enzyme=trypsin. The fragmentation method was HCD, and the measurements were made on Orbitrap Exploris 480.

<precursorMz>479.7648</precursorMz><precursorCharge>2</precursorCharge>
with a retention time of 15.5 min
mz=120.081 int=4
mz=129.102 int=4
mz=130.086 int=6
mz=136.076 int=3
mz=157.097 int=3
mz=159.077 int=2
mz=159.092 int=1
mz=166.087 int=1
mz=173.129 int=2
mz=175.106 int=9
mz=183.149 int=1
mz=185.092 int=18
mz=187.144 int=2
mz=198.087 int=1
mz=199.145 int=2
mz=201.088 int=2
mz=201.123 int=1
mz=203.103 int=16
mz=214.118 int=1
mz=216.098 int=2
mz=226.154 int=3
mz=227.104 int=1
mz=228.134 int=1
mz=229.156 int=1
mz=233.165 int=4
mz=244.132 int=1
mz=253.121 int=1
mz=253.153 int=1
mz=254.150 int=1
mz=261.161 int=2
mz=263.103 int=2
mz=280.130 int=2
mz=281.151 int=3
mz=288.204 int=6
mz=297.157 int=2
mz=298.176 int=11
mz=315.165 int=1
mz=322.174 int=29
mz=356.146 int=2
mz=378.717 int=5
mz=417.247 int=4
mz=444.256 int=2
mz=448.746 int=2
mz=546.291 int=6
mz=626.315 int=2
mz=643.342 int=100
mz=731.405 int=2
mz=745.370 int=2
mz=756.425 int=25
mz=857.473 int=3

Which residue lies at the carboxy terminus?
Arginine, i.e. R.

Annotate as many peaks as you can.
| m/z | ion |
|---|---|
| 288.204 | y2 +LR |
| 417.247 | y3 +E |
| 546.291 | y4 +E |
| 643.342 | y5 +P |
| 322.174 | y5^2 |
| 756.425 | y6 +L |
| 378.717 | y6^2 |
| 857.473 | y7 +T |
| 203.103 | b2 +TT |
| 626.315 | y5-NH3 |
| 185.092 | b2-H2O |
| 298.176 | b3-H2O |
| 175.106 | a2 |
| 227.104 | int PE |
| 356.146 | int PEE |

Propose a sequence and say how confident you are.
TTLPEELR
How sure: probable, 95%
Other candidates: TTLPEEIR, unlikely, 5%

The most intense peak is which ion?
m/z 643.342 is due to y5, that is, the last 5 residues (PEELR), charge 1+.

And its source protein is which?
ATPase (SAMN02745218_02841, A0A1M5DIY7, Desulfofundulus australicus), residues 42 to 49 (other genes whose proteins hold it: 2).

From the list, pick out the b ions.
b2.

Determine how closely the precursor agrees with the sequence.
Calc. m/z 479.7638, error +2.0 ppm.